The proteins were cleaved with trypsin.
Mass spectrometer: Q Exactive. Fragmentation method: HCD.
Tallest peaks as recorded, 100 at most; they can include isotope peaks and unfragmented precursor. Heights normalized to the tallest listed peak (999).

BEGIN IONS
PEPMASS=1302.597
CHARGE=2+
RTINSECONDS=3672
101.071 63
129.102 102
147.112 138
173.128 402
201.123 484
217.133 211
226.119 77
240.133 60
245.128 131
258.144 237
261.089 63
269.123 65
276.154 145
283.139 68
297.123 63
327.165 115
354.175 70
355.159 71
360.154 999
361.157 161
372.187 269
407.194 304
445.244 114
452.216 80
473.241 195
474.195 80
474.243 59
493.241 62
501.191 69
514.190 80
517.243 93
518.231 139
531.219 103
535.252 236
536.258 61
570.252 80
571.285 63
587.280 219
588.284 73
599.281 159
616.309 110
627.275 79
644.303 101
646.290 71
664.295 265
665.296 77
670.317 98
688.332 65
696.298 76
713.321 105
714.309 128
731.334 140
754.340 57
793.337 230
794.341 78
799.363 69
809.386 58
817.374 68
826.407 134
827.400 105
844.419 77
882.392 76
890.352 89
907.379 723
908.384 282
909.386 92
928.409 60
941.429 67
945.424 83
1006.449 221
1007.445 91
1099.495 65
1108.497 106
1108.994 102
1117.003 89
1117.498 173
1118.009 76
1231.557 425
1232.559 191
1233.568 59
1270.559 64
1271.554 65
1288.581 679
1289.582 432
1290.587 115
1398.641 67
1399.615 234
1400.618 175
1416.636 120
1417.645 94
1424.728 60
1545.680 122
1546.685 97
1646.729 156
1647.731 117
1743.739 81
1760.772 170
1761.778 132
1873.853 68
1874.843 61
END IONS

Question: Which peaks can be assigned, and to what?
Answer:
ion	m/z
internal PFD	360.154
y7	907.379
y11	1288.581
b2	201.123
y11 isotope	1289.582
y10	1231.557
a2	173.128
y3	407.194
y7 isotope	908.384
b4	372.187
y5	664.295
b3	258.144
y4	535.252
y12-NH3	1399.615
y6	793.337
y8	1006.449
internal PFDLN	587.280
internal PF-CO	217.133
internal PFDL	473.241
y10 isotope	1232.559
y12-NH3 isotope	1400.618
y19²⁺ isotope	1117.498
y15	1760.772
internal PFD isotope	361.157
b6-NH3	599.281
y14	1646.729
y2	276.154
b7	731.334
y4-NH3	518.231
y1	147.112
b8-H2O	826.407
y15 isotope	1761.778
internal PF	245.128
b7-NH3	714.309
y13	1545.680
y12	1416.636
y14 isotope	1647.731
y11 2nd isotope	1290.587
b6	616.309
y19-NH3²⁺	1108.497
b7-H2O	713.321
y1-H2O	129.102
y19-NH3²⁺ isotope	1108.994
y13 isotope	1546.685
y12 isotope	1417.645
y4-H2O	517.243
y7 2nd isotope	909.386
y8 isotope	1007.445
y19²⁺	1117.003
y7-NH3	890.352
y15-NH3	1743.739
internal NPFD	474.195
b5-NH3	452.216
y6 isotope	794.341
internal PQ	226.119
y5 isotope	665.296
b8	844.419
y19²⁺ 2nd isotope	1118.009
internal PFDLN isotope	588.284
b4-NH3	355.159
y5-H2O	646.290
b4-H2O	354.175
internal NEEQ	501.191
y16	1873.853
internal QGP	283.139
b9-NH3	941.429
internal GNP	269.123
internal PFDLNT	688.332
y11-NH3	1271.554
y11-H2O	1270.559
internal ME	261.089
imm. Q	101.071
y16 isotope	1874.843
y4 isotope	536.258
b3-H2O	240.133
internal PFDL isotope	474.243
y10 2nd isotope	1233.568

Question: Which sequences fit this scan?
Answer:
1. TVGNPFDLNTEQGPQVNEEQMEK, 99%

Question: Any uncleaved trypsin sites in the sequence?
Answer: Missed cleavages: none.

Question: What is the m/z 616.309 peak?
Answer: Ion: b6. m/z: 616.309. Corresponds to the first 6 residues (TVGNPF), charge 1+.

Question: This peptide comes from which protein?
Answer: aldehyde dehydrogenase (NAD(+)) (Q4QPQ0), residues 392 to 414 (shared; other genes: 1).